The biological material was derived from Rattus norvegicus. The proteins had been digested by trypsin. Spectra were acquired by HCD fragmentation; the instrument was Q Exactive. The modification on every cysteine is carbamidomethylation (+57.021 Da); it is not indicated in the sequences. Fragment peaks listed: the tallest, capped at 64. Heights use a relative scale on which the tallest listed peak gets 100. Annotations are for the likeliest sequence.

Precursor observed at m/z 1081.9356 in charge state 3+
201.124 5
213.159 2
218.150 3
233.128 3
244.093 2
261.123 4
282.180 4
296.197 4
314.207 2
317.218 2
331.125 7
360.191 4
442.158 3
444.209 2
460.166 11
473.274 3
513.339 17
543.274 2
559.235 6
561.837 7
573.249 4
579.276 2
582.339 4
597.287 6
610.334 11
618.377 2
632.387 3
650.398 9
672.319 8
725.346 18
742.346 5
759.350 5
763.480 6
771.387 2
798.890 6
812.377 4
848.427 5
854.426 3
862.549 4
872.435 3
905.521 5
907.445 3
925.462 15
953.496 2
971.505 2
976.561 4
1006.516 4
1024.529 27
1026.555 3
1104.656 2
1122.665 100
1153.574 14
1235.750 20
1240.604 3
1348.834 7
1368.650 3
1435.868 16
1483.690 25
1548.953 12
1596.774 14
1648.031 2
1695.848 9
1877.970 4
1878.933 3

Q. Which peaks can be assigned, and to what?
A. 218.150 [y(2)]; 317.218 [y(3)]; 513.339 [y(5)]; 650.398 [y(6)]; 763.480 [y(7)]; 862.549 [y(8)]; 1122.665 [y(10)]; 561.837 [y(10)(2+)]; 1235.750 [y(11)]; 618.377 [y(11)(2+)]; 1348.834 [y(12)]; 1435.868 [y(13)]; 1548.953 [y(14)]; 1648.031 [y(15)]; 597.287 [b(5)]; 725.346 [b(6)]; 812.377 [b(7)]; 925.462 [b(8)]; 1024.529 [b(9)]; 1153.574 [b(10)]; 1240.604 [b(11)]; 1483.690 [b(13)]; 742.346 [b(13)(2+)]; 1596.774 [b(14)]; 798.890 [b(14)(2+)]; 1695.848 [b(15)]; 848.427 [b(15)(2+)]; 201.124 [y(2)-17]; 579.276 [b(5)-18]; 907.445 [b(8)-18]; 1006.516 [b(9)-18]; 1878.933 [b(17)-17]; 213.159 [internal LV]; 233.128 [internal PY-28]; 244.093 [internal QD]; 261.123 [internal PY]; 296.197 [internal PVV]; 314.207 [internal ISL]; 331.125 [internal SQD]; 360.191 [internal PYV]; 444.209 [internal VESQ]; 460.166 [internal ESQD]; 473.274 [internal LPYV]; 610.334 [internal PYVLH]

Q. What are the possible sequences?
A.
* (-17.03)-QEDKLQSLVESQDLVISLLPYVLHPVVAK (confidence 0.99)